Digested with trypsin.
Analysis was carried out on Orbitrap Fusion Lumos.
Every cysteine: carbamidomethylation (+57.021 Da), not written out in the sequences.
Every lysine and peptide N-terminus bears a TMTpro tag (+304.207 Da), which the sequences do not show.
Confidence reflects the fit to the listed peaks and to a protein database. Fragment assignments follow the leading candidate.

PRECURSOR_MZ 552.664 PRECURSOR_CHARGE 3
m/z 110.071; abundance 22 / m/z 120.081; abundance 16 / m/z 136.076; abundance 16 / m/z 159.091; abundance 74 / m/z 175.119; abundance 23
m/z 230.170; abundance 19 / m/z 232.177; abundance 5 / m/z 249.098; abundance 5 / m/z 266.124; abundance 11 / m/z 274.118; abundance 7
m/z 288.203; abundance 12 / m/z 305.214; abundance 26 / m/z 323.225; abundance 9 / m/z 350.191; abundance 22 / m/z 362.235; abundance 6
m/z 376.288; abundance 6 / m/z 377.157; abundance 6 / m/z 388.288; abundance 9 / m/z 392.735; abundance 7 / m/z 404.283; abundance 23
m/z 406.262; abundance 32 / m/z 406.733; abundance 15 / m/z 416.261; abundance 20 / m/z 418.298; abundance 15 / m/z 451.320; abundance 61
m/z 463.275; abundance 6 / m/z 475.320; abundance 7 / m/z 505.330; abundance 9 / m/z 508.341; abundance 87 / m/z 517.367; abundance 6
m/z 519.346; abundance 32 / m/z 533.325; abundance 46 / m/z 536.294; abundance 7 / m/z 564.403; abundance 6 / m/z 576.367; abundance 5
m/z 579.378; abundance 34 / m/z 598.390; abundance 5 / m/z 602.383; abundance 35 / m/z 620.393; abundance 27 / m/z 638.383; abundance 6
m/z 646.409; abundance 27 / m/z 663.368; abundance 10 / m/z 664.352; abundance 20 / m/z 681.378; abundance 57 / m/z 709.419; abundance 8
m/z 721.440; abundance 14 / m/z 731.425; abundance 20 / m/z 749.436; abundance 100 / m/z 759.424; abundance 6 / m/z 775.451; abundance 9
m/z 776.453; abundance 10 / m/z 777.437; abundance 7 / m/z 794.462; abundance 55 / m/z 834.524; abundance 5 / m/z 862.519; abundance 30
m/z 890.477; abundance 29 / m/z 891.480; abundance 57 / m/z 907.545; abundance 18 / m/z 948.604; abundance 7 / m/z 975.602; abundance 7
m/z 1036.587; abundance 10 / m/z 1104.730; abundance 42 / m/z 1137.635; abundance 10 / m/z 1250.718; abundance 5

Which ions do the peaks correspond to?
175.12 [y1], 288.20 [y2], 416.26 [y3], 681.38 [y5], 794.46 [y6], 907.55 [y7], 1036.59 [y8], 1137.64 [y9], 1250.72 [y10], 406.26 [b1], 519.35 [b2], 620.39 [b3], 749.44 [b4], 862.52 [b5], 975.60 [b6], 536.29 [y4-NH3], 664.35 [y5-NH3], 777.44 [y6-NH3], 602.38 [b3-H2O], 731.43 [b4-H2O], 721.44 [a4], 834.52 [a5], 266.12 [int. QH], 110.07 [imm. H], 305.21 [whole tag]

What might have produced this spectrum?
TLTEILQHQIR
Probability correct: 0.99
Not ruled out: nothing close

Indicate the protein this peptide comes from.
Arylamine N-acetyltransferase 2 (Nat2, P50295), residues 23 to 33; the same sequence is also encoded elsewhere (other genes: 1).

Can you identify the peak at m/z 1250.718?
The signal at m/z 1250.718 is annotated y10: the last 10 residues (LTEILQHQIR), charge 1+.